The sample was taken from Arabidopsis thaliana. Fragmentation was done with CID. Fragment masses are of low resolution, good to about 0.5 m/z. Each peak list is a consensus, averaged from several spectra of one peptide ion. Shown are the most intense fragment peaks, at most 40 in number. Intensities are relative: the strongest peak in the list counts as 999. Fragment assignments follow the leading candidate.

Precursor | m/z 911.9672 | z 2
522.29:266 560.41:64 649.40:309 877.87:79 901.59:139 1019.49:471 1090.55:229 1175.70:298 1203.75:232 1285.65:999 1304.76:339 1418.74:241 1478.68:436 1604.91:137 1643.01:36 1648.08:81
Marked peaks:
b3: 649.40
b7: 1019.49
b8: 1090.55
b9: 1203.75
b11: 1478.68
y12-17: 1285.65
a9: 1175.70
Peptide: [+304.2054]-TDQAAVEAIC[+57.0215]DAVR
Probability: 0.90
Mods: an iTRAQ 8-plex tag on the N-terminus and carbamidomethylation on C10; Chemical formula: C68[13C]7H127N22[15N]O27S; Calculated monoisotopic mass: 1821.9198 Da; Source protein: Tyrosine aminotransferase (TAT, Q9LVY1)